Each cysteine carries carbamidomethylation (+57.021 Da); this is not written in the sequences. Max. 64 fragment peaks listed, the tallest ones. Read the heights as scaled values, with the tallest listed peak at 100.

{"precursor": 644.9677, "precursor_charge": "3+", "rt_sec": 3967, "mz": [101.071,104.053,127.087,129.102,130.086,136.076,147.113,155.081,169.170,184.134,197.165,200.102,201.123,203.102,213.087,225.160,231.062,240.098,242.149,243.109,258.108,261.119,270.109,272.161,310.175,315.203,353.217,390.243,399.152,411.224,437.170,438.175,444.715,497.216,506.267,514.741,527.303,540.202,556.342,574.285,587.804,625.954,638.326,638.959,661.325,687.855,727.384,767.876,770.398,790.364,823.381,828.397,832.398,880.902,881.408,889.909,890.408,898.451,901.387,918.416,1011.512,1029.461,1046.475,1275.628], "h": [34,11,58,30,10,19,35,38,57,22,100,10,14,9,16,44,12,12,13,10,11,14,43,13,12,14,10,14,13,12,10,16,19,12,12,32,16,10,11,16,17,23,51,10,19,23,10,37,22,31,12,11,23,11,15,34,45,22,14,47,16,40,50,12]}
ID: GPDECVTYIQNEHSRK
Certainty: 0.99
Modified residues: only the fixed ones
Formula: C80H125N25O29S
Explained intensity: 45%
Species: Homo sapiens
Neutral mass: 1931.881 Da
Residues the ladder does not order: G1-P2, N11-E12, S14-R15
Fragment matches: 101.071 (imm(Q)), 127.087 (a_2), 129.102 (y_1-H2O), 130.086 (y_1-NH3), 136.076 (imm(Y)), 147.113 (y_1), 155.081 (b_2), 270.109 (b_3), 390.243 (y_3), 399.152 (b_4), 506.267 (y_8++), 527.303 (y_4), 587.804 (y_9++), 638.326 (y_10++), 638.959 (p-H2O+++), 687.855 (y_11++), 767.876 (y_12++), 770.398 (y_6), 823.381 (y_13-H2O++), 832.398 (y_13++), 880.902 (y_14-H2O++), 881.408 (y_7-NH3), 889.909 (y_14++), 890.408 (y_14++ 13C), 898.451 (y_7), 1275.628 (y_10)

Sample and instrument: This one is from Homo sapiens. Proteins were digested with trypsin. Dissociation method: HCD.